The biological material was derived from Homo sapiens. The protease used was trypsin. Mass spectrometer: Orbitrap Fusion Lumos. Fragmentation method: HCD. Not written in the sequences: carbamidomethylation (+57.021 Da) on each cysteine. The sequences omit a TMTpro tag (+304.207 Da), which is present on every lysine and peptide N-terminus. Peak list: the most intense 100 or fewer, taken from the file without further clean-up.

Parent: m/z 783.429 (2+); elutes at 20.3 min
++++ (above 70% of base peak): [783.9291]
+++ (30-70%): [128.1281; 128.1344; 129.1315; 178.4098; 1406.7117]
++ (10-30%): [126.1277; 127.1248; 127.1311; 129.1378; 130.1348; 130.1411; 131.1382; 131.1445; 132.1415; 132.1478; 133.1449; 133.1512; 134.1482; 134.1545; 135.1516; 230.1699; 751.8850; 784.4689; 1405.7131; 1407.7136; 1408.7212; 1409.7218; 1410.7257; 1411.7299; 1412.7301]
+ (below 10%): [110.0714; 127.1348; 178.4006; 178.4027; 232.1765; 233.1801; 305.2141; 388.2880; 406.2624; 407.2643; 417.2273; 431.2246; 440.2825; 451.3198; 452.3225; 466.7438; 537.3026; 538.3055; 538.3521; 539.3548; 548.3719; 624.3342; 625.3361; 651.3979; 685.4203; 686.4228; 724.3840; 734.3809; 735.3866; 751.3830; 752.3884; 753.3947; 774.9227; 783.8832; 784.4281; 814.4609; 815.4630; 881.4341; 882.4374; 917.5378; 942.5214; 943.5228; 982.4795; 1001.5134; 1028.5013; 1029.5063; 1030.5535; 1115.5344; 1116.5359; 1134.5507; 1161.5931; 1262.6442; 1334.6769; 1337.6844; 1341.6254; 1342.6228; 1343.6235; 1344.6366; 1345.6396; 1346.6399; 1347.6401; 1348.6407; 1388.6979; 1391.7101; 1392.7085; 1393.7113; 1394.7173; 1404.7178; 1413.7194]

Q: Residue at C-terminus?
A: K (lysine).

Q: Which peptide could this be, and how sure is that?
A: TMSQEFSK (confident, 99%)

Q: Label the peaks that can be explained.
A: reporter (126.1277), reporter (127.1248), reporter (127.1311), reporter (127.1348), reporter (128.1281), reporter (128.1344), reporter (129.1315), reporter (129.1378), reporter (130.1348), reporter (130.1411), reporter (131.1382), reporter (131.1445), reporter (132.1415), reporter (132.1478), reporter (133.1449), reporter (133.1512), reporter (134.1482), reporter (134.1545), reporter (135.1516), tag ion (305.2141), b1 (406.2624), b1 isotope (407.2643), y1 (451.3198), y1 isotope (452.3225), b2 (537.3026), b2 isotope (538.3055), y2 (538.3521), y2 isotope (539.3548), b3 (624.3342), b3 isotope (625.3361), y3 (685.4203), y3 isotope (686.4228), b4-H2O (734.3809), y4 (814.4609), y4 isotope (815.4630), b5 (881.4341), y5 (942.5214), y5 isotope (943.5228), b6 (1028.5013), b7 (1115.5344)

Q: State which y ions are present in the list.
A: y1, y2, y3, y4 and y5.

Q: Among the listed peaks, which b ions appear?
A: b1, b2, b3, b5, b6 and b7.

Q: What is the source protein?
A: E3 ubiquitin-protein ligase BRE1A (RNF20, Q5VTR2), residues 245 to 252.